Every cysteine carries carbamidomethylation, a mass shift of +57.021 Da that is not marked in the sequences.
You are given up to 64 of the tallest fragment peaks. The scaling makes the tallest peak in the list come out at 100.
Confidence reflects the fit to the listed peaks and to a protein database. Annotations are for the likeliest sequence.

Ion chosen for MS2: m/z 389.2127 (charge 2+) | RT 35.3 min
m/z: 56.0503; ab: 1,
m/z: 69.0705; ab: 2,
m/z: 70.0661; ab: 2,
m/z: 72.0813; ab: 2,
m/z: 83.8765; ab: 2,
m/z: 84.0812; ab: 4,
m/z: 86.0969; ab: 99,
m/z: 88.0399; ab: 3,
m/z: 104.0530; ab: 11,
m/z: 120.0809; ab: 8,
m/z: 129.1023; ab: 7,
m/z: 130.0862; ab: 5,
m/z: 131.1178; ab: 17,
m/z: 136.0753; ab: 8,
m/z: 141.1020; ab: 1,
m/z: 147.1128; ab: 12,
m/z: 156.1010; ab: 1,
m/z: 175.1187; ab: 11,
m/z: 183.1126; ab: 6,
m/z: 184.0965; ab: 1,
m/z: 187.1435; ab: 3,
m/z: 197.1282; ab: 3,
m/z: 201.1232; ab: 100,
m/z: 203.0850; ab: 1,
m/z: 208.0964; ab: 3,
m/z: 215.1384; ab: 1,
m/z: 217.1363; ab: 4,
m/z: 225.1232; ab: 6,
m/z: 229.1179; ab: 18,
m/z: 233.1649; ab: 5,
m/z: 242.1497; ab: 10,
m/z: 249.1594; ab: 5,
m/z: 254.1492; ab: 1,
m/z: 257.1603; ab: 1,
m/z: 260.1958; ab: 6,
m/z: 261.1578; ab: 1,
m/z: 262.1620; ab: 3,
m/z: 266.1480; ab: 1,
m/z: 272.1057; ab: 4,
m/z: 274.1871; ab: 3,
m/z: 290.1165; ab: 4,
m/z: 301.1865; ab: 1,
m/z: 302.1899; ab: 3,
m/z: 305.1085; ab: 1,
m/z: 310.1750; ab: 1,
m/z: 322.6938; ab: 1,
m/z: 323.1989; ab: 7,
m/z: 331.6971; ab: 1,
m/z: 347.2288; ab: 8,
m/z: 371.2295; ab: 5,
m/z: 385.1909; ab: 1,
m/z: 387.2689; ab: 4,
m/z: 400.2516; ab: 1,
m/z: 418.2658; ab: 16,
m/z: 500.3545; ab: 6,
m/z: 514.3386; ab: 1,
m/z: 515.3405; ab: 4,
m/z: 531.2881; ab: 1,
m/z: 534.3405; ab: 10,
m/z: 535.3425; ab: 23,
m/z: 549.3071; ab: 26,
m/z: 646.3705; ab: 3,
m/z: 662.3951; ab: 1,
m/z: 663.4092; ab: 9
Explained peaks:
ion	m/z
Imm-K-NH3	84.0812
Imm-L/I	86.0969
a1+	88.0399
Imm-M	104.0530
y1-H2O+	129.1023
y1-NH3+	130.0862
y1+	147.1128
a2+	201.1232
MA internal	203.0850
b2+	229.1179
y2+	260.1958
y5-H2O++	266.1480
MAS-H2O internal	272.1057
MAS internal	290.1165
y6-H2O++	322.6938
y6++	331.6971
y3+	347.2288
y4-H2O+	400.2516
y4+	418.2658
y5+	549.3071
y6+	662.3951
Leading candidate: DLMASLK [near certain, 99%]
Modified residues: none; Molecular formula: C33H60N8O11S; Share of listed intensity explained: 63%; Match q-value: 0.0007; Protein's organism: Psylliodes chrysocephalus

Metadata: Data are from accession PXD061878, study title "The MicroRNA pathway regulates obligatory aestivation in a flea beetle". The sample material stems from Psylliodes chrysocephalus. Proteolysis was carried out with trypsin. MS/MS on Q Exactive, fragmentation by HCD.